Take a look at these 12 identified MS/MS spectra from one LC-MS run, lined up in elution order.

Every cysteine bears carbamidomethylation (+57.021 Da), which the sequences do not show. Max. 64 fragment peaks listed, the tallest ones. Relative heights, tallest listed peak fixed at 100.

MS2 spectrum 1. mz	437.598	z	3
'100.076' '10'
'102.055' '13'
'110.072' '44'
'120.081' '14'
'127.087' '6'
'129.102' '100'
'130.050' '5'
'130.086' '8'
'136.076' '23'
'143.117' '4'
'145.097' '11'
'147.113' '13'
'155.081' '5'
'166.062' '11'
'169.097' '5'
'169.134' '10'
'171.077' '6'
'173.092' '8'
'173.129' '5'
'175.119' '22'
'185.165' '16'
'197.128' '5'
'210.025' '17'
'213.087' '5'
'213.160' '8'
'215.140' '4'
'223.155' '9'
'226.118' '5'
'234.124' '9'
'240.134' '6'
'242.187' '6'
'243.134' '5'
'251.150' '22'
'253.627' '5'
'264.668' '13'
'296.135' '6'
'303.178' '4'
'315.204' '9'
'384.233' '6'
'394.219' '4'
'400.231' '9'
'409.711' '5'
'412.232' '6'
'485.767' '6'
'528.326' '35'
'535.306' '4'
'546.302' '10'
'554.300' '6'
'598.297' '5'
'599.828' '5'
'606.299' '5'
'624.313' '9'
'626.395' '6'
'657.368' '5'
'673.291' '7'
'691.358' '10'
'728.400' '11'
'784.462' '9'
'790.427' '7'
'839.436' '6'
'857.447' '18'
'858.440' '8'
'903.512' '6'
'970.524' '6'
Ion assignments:
129.102	y1-H2O
528.326	y4
857.447	y7
147.113	y1
102.055	immonium E
264.668	y4++
728.400	y6
130.086	y1-NH3
839.436	y7-H2O
242.187	b2
485.767	y8++
970.524	y8
657.368	y5
535.306	y9++
Putative peptide: LKVIEAEPQRK (0.99)
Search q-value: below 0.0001
Measured neutral mass: 1309.772 Da

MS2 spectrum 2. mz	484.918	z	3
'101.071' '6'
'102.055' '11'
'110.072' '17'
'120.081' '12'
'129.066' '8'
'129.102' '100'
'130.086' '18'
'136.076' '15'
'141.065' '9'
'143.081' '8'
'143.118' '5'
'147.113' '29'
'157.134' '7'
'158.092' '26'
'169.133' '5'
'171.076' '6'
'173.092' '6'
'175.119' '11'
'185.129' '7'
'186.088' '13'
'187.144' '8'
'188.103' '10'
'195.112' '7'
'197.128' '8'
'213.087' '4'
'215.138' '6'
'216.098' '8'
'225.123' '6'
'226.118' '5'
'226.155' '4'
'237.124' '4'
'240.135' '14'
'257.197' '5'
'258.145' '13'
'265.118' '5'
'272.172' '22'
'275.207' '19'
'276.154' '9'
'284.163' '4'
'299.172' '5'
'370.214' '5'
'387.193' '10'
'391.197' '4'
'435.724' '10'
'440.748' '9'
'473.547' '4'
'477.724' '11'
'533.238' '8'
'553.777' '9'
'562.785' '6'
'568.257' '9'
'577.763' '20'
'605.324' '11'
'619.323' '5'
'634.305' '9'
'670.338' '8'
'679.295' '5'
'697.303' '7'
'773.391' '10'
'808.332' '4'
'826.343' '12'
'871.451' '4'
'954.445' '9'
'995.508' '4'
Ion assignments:
129.102	y1-H2O
147.113	y1
275.207	y2
130.086	y1-NH3
120.081	immonium F
102.055	immonium E
605.324	y5
188.103	a2
440.748	y7++
553.777	y9-H2O++
216.098	b2
562.785	y9++
619.323	y10++
257.197	y2-H2O
995.508	y8
391.197	internal DFK
Putative peptide: NTLEDFKNTDKK (0.99)
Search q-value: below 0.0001
Measured neutral mass: 1451.732 Da

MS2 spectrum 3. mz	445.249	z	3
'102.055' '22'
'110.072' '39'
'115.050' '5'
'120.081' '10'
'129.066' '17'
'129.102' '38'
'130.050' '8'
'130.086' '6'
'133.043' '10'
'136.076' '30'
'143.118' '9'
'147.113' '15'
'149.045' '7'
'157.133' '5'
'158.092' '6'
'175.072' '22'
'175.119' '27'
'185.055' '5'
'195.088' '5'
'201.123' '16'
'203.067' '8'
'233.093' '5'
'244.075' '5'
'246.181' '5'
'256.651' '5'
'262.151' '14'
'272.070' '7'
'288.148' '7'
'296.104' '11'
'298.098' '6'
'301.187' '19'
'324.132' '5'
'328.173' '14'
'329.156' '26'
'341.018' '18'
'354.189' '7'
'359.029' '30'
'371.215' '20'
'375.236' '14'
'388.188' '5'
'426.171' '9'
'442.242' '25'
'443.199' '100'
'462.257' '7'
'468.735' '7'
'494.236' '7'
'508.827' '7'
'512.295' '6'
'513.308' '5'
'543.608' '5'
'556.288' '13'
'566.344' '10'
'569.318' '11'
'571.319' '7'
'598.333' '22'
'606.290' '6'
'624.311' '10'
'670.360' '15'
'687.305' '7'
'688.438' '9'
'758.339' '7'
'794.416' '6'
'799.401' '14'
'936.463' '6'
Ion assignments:
129.102	y1-H2O
175.072	a2
147.113	y1
566.344	y10++
688.438	y6
203.067	b2
508.827	y9++
130.086	y1-NH3
185.055	b2-H2O
Putative peptide: DSDSLKAQLTKK (0.90)
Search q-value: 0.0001
Measured neutral mass: 1332.725 Da
Probably mixed in: RGGGDIECYNCHETGHISR [z=5] - y1 175.119, y2 262.151, b4 328.173, y3 375.236, b5 443.199, y4 512.295, b6 556.288, y5 569.318, y6 670.360, y8 936.463

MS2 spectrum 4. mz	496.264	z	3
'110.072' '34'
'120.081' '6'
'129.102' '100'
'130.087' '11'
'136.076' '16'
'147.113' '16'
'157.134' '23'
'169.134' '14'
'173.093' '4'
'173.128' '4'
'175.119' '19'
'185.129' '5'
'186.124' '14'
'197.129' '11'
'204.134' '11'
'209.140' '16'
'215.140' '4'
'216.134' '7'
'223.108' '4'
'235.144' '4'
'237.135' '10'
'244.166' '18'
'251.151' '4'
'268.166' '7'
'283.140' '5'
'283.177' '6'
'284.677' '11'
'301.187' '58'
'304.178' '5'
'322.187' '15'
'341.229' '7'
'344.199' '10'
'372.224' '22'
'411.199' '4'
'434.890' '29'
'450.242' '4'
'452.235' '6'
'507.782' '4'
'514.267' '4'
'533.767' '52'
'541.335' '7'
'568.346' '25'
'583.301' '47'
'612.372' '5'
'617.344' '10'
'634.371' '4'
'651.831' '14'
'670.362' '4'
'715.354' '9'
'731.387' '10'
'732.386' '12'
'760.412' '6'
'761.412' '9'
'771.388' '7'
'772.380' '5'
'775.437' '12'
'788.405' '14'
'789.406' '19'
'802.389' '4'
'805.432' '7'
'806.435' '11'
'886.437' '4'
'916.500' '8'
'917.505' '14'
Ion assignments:
533.767	y9++
583.301	y10++
110.072	immonium H
434.890	y11+++
157.134	a2
175.119	y1
136.076	immonium Y
322.187	b3
651.831	y11++
344.199	y6++
452.235	y8++
304.178	b3-H2O
185.129	b2
886.437	y8-NH3
670.362	y6-NH3
Putative peptide: ALHVYSEAGRVER (0.99)
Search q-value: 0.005
Measured neutral mass: 1485.770 Da

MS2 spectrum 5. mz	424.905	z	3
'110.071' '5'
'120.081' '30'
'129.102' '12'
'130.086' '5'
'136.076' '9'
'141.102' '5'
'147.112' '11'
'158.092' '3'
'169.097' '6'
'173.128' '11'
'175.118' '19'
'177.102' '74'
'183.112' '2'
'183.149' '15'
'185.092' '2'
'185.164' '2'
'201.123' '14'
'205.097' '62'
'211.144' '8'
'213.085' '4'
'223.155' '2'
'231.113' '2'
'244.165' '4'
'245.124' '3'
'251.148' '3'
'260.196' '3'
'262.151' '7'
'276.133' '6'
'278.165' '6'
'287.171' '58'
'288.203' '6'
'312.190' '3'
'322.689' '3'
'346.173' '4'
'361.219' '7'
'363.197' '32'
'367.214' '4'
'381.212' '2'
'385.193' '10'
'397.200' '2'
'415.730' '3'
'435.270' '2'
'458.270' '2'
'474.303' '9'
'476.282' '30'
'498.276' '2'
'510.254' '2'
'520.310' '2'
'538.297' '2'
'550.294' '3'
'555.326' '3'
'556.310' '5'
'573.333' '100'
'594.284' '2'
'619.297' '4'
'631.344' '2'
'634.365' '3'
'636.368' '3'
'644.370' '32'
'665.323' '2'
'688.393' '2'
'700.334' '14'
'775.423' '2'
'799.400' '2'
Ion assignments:
175.118	y1
700.334	b6
385.193	b3
474.303	y4
361.219	y3
262.151	y2
245.124	y2-NH3
550.294	y10-NH3++
158.092	y1-NH3
498.276	b4
688.393	y6
775.423	y7
799.400	b7
Putative peptide: RNNLSDVLVSR (0.90)
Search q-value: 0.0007
Measured neutral mass: 1271.693 Da

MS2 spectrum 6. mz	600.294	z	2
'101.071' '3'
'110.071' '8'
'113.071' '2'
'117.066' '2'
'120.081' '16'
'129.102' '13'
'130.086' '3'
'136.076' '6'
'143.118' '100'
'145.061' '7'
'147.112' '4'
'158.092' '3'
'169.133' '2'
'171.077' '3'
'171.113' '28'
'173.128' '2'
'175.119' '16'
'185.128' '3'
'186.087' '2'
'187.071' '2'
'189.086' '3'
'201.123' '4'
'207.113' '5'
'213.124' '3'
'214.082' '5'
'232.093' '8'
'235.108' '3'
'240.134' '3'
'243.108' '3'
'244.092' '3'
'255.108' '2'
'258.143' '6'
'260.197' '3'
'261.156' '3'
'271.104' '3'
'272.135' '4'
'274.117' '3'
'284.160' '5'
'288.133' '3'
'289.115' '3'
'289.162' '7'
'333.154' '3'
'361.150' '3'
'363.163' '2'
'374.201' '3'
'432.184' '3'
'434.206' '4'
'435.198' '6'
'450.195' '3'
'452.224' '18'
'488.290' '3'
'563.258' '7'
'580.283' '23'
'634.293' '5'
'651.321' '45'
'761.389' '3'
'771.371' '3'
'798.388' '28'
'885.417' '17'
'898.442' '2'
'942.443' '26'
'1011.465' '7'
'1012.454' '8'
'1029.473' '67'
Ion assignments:
143.118	a2
1029.473	y9
651.321	y5
798.388	y6
171.113	b2
942.443	y8
580.283	y4
452.224	y3
885.417	y7
175.119	y1
120.081	immonium F
232.093	internal SGS
1012.454	y9-NH3
289.162	y2
145.061	internal SG
1011.465	y9-H2O
563.258	y4-NH3
258.143	b3
136.076	immonium Y
435.198	y3-NH3
207.113	internal SF-CO
634.293	y5-NH3
214.082	internal SGS-H2O
201.123	internal IS
272.135	y2-NH3
434.206	y7-H2O++
101.071	immonium Q
240.134	b3-H2O
158.092	y1-NH3
235.108	internal SF
173.128	internal IS-CO
363.163	internal AQY
117.066	internal SG-CO
Putative peptide: GISGSFAQYNR (0.99)
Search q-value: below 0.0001
Measured neutral mass: 1198.573 Da

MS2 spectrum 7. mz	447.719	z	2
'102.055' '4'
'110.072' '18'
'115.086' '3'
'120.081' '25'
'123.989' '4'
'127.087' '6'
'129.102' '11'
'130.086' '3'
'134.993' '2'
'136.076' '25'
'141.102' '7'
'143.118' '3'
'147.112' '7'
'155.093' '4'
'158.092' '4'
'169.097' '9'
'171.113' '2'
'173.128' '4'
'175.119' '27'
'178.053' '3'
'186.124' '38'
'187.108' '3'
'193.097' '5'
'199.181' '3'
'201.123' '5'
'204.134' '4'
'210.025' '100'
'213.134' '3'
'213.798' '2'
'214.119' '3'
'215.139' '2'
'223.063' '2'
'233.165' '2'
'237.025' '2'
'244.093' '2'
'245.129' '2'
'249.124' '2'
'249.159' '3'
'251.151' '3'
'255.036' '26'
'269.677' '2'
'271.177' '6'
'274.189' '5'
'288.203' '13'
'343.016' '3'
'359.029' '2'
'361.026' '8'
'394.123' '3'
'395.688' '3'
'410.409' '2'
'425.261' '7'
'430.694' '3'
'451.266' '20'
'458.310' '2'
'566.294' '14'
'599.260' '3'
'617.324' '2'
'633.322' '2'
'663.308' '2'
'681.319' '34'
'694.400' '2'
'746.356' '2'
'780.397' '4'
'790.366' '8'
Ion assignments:
186.124	a2
681.319	y5
175.119	y1
136.076	immonium Y
451.266	y3
566.294	y4
288.203	y2
271.177	y2-NH3
158.092	y1-NH3
394.123	internal DDY
214.119	b2
663.308	y5-H2O
Putative peptide: NVDDYLR (0.99)
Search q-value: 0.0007
Measured neutral mass: 893.423 Da

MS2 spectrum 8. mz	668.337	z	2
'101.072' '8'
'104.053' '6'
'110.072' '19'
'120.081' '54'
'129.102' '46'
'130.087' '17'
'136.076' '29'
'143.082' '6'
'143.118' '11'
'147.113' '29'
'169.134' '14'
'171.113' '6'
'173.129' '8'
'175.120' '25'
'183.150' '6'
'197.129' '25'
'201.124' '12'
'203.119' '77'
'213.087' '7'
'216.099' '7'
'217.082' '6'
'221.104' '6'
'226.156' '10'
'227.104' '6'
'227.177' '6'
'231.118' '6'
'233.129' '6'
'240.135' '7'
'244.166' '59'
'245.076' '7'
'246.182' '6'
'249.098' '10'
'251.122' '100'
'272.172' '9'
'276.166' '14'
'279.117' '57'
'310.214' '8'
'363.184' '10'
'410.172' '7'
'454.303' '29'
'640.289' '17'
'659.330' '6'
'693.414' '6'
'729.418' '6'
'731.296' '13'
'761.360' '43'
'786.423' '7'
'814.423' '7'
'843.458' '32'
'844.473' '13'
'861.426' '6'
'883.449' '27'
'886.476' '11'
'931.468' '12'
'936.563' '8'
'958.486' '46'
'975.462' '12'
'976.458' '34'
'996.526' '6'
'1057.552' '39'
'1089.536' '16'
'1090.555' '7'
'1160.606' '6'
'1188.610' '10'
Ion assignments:
251.122	a2
244.166	y2
279.117	b2
120.081	immonium F
129.102	y1-H2O
958.486	y10
1057.552	y11
843.458	y9
454.303	y4
147.113	y1
130.087	y1-NH3
226.156	y2-H2O
729.418	y7
104.053	immonium M
659.330	precursor-H2O++
231.118	internal MV
Putative peptide: FMVDGGSSTPLPK (0.99)
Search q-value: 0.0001
Measured neutral mass: 1334.659 Da

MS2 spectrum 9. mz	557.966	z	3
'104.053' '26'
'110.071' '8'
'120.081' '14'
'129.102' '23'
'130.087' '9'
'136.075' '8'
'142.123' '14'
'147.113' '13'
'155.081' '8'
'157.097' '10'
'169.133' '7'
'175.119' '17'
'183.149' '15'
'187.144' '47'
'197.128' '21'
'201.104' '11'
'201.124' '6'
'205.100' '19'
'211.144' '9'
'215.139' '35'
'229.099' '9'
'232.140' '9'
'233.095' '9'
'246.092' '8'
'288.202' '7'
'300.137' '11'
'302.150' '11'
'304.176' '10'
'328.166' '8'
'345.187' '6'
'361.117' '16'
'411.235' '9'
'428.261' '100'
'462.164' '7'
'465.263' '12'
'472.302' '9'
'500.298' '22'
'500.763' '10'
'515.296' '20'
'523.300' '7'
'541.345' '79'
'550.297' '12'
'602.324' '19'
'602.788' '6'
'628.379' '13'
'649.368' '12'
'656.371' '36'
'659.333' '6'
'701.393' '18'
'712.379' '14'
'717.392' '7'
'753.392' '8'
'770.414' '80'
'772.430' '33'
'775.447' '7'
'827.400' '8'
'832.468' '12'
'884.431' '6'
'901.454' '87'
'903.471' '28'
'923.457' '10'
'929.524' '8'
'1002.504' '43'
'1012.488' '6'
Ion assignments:
129.102	y1-H2O
500.298	b4
712.379	b6
120.081	immonium F
147.113	y1
304.176	b2
472.302	a4
130.087	y1-NH3
827.400	b7
717.392	y6
Putative peptide: RFPVPDDKVDWAVK (0.90)
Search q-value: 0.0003
Measured neutral mass: 1670.876 Da

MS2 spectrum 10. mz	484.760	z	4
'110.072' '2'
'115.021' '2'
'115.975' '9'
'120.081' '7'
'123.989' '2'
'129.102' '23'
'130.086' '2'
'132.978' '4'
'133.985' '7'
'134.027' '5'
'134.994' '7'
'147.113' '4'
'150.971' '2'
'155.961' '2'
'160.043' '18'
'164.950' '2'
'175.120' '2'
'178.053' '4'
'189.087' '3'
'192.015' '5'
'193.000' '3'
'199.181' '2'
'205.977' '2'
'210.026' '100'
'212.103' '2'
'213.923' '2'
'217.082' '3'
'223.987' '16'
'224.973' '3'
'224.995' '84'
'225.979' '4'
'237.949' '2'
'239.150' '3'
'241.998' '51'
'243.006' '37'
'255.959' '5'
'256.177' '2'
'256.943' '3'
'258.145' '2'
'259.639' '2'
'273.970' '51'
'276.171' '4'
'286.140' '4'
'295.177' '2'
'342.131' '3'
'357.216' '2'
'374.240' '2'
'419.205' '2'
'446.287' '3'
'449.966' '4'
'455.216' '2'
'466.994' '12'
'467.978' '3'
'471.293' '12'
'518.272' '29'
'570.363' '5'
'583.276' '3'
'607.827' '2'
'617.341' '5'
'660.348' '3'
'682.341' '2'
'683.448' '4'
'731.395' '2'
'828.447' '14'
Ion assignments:
518.272	b4
129.102	y1-H2O
828.447	y7
120.081	b2-NH3++
617.341	b5
147.113	y1
239.150	b2-NH3
660.348	y11++
256.177	b2
374.240	y3
357.216	y3-NH3
607.827	y10-H2O++
130.086	y1-NH3
731.395	y6
259.639	b4++
Putative peptide: VRFDVSEFKPDEIQVK (0.90)
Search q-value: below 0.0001
Measured neutral mass: 1935.011 Da

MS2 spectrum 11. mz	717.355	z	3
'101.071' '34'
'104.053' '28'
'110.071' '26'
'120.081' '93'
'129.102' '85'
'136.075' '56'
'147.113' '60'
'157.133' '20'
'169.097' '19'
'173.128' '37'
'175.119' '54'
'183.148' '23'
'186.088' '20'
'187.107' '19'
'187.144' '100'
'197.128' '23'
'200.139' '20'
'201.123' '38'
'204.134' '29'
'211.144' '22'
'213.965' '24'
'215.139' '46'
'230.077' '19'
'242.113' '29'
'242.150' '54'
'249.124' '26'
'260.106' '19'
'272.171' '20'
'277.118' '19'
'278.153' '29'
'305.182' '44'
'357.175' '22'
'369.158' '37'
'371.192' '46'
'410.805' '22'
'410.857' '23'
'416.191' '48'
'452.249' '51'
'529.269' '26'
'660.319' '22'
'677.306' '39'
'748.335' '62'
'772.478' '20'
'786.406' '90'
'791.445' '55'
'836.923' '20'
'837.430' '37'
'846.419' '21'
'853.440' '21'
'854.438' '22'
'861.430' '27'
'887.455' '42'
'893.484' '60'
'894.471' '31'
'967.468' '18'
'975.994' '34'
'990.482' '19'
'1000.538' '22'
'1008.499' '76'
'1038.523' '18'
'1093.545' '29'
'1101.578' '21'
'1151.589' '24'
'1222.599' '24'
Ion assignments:
120.081	immonium F
129.102	y1-H2O
1008.499	y10
147.113	y1
242.150	b2
452.249	y4
371.192	b3
305.182	y3
101.071	immonium Q
204.134	y2
357.175	internal EIN
187.107	y2-NH3
230.077	internal DGG
990.482	y10-H2O
Putative peptide: IQEINDGSATLDGGDVLFTGK (0.90)
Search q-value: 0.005
Measured neutral mass: 2149.043 Da

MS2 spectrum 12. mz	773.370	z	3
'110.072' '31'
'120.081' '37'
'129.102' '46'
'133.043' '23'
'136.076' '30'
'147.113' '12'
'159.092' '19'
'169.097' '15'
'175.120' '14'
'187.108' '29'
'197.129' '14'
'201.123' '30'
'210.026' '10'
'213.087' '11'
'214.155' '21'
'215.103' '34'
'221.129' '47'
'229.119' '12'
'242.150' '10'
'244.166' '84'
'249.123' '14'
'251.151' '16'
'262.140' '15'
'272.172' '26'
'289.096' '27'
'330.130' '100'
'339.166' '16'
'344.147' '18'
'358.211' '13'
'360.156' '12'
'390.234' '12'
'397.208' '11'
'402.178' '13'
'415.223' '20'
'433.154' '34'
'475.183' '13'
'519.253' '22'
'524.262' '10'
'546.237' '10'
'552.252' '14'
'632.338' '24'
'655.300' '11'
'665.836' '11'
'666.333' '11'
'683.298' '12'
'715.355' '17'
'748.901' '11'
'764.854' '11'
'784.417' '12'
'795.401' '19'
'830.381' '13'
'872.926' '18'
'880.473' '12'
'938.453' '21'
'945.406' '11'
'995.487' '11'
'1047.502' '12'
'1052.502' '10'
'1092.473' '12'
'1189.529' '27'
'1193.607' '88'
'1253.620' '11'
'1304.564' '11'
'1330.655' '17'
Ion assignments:
330.130	b3
1193.607	y10
129.102	y1-H2O
120.081	immonium F
215.103	b2
433.154	internal MWD
110.072	immonium H
187.108	a2
938.453	y15++
159.092	immonium W
344.147	internal DDI
872.926	y14++
1330.655	y11
262.140	y2
552.252	internal WDIH
475.183	internal DDIM
147.113	y1
880.473	y7
390.234	y3
360.156	internal DIM
666.333	y11++ isotope
995.487	y8
665.836	y11++
1052.502	y17++
546.237	internal DIMW
Putative peptide: VDDIMWDIHPTDTFELKDK (0.99)
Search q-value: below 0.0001
Measured neutral mass: 2317.088 Da
Probably mixed in: QIDPFDDGAWEPR [z=2] - y1 175.120, b2 242.150, y2 272.172, y6 715.355, y7 830.381, y8 945.406, y9 1092.473, y10 1189.529

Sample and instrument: Organism: Dreissena rostriformis bugensis. Sample conditions: material: digestive gland. Enzyme: trypsin. Run on Q Exactive HF-X.